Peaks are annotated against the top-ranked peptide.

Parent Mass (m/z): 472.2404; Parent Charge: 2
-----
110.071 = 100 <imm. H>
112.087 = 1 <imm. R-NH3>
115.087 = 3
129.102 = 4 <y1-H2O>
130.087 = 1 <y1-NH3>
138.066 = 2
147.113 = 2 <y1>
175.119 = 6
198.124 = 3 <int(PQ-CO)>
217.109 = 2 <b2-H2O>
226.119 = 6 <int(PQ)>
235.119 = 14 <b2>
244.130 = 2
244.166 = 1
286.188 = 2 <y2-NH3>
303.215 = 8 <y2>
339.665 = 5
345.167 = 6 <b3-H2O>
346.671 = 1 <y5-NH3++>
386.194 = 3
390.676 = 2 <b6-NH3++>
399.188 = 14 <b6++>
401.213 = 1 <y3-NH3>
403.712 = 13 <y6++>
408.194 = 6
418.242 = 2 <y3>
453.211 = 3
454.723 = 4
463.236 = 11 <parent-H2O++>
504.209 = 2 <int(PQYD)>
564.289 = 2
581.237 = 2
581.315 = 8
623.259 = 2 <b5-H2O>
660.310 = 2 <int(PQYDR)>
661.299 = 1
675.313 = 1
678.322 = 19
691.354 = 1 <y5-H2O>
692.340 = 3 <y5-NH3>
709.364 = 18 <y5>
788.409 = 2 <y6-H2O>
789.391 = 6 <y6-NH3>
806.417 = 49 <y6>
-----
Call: HPQYDRK
Match probability: 0.99
Alternative assignments: n/a
PTMs: none; Intensity explained: 80%; Bond coverage: 5 of 6; Neutral mass: 942.466 Da; Order not shown by the fragments: Q3-Y4

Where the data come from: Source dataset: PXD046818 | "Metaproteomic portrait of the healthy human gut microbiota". Experimental condition: organism: human gut metagenome; material: feces; clinical group: healthy. Digestion of the proteins employed trypsin. Spectra from orbitrap, fragmentation method HCD.